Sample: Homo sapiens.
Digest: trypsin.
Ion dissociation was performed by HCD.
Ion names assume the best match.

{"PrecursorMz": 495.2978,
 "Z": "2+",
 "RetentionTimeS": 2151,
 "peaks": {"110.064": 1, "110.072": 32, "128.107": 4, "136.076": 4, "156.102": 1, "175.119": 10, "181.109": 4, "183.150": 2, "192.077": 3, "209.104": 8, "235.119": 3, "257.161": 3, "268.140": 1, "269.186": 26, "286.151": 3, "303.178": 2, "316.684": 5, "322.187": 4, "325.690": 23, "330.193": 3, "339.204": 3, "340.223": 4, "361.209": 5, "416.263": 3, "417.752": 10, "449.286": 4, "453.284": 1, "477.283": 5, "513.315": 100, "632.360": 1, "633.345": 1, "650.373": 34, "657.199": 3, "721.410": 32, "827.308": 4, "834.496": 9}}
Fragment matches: 110.072 imm. H, 128.107 a1, 156.102 b1, 175.119 y1, 181.109 internal AH-CO, 209.104 internal AH, 235.119 internal HP, 257.161 y4++, 269.186 b2, 286.151 y2-NH3, 303.178 y2, 322.187 internal LAH, 325.690 y5++, 339.204 internal PLQ, 340.223 b3, 361.209 y6++, 416.263 y3, 417.752 y7++, 449.286 a4, 477.283 b4, 513.315 y4, 633.345 y5-NH3, 650.373 y5, 721.410 y6, 834.496 y7
Assignment: (+42.01)-LLAHPLQR, 99%
Mods: acetylation on the N-terminus
Share of listed intensity explained: 92%
Bonds covered: 7 of 7
Protein match: BRISC and BRCA1-A complex member 1 (BABAM1, Q9NWV8)
Residues: 298-305
Organism: Homo sapiens
Neutral mass: 988.581 Da
Residues whose order the peaks leave open: none